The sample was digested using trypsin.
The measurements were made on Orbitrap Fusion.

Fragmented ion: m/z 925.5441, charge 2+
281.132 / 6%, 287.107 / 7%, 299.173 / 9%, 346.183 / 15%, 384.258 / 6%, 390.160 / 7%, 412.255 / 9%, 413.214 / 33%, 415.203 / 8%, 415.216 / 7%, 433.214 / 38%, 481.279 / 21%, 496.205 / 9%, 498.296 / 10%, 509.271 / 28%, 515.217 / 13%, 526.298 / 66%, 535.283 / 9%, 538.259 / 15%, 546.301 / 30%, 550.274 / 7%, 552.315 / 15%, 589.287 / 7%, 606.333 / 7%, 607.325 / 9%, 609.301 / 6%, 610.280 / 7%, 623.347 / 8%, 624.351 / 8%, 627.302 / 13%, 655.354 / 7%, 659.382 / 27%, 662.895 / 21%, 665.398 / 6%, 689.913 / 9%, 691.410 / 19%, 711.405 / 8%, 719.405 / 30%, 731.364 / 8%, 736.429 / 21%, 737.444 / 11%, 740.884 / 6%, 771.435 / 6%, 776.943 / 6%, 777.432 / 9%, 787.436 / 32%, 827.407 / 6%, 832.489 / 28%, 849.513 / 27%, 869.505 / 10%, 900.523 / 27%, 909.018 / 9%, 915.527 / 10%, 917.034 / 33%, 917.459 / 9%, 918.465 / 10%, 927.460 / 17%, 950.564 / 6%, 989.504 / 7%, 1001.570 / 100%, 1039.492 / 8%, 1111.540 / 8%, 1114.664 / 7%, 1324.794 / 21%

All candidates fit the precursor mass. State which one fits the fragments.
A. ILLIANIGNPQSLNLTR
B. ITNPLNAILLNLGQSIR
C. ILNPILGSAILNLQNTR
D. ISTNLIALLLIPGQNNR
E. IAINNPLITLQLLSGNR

Option E: IAINNPLITLQLLSGNR. Matching the b and y ions to the spectrum gives 0 for A, 3 for B, 0 for C, 0 for D and 17 for E.

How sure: 99%
What each peak is: 346.183 y3+, 384.258 a4+, 412.255 b4+, 413.214 internal AINN, 415.203 y4-H2O+, 433.214 y4+, 509.271 b5-NH3+, 526.298 b5+, 546.301 y5+, 606.333 b6-NH3+, 623.347 b6+, 659.382 y6+, 662.895 y12++, 711.405 y13-NH3++, 719.405 b7-NH3+, 736.429 b7+, 776.943 y14++, 787.436 y7+, 832.489 b8-NH3+, 849.513 b8+, 900.523 y8+, 917.034 prec-NH3++, 950.564 b9+, 1001.570 y9+, 1114.664 y10+, 1324.794 y12+